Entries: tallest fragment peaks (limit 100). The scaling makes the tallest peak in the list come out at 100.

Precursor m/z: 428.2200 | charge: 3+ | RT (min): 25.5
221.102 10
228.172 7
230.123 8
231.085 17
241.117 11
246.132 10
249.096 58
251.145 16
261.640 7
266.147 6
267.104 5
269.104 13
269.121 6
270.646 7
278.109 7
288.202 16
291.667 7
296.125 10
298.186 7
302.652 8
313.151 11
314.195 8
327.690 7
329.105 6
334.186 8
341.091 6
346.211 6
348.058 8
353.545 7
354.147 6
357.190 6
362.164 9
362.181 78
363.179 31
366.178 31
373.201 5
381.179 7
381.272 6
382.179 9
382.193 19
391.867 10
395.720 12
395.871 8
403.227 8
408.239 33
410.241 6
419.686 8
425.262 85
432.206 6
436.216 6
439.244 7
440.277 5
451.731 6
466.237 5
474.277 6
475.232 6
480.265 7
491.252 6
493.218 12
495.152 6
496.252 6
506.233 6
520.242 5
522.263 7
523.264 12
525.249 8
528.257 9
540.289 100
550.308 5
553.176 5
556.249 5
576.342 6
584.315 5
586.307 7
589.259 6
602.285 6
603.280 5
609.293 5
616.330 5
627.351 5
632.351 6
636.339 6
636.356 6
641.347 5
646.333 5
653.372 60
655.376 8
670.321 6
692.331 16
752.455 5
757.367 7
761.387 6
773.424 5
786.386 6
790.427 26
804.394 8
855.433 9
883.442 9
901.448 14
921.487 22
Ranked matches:
1) (pyro)-EHLMHLDHLR	more likely than not
Neutral mass: 1281.638 Da
Ion assignments: y4 = 540.289, y3 = 425.262, b3 = 362.181, y5 = 653.372, b2 = 249.096, y3-NH3 = 408.239, int(HLD) = 366.178, b6-H2O²⁺ = 363.179, y6 = 790.427, y7 = 921.487, b2-H2O = 231.085, y2 = 288.202, int(MH) = 269.104, y6²⁺ = 395.720, y4-NH3 = 523.264, b4 = 493.218, a2 = 221.102, a3 = 334.186, y4-H2O²⁺ = 261.640, y4²⁺ = 270.646, y9²⁺ = 586.307, y5-NH3 = 636.339

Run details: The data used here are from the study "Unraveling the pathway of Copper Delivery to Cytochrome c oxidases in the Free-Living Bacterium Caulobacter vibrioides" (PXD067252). Source organism: Caulobacter vibrioides NA1000. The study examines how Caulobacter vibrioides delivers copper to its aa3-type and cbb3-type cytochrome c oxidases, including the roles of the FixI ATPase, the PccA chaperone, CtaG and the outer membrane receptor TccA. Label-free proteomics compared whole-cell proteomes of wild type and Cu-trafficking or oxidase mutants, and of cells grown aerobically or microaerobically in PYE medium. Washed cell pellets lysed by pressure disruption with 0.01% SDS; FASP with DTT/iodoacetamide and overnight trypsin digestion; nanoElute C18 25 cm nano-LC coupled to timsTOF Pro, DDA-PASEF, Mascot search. The sample: strain: NA1000; material: whole cells. The proteins had been digested by trypsin. Instrument of acquisition: timsTOF Pro.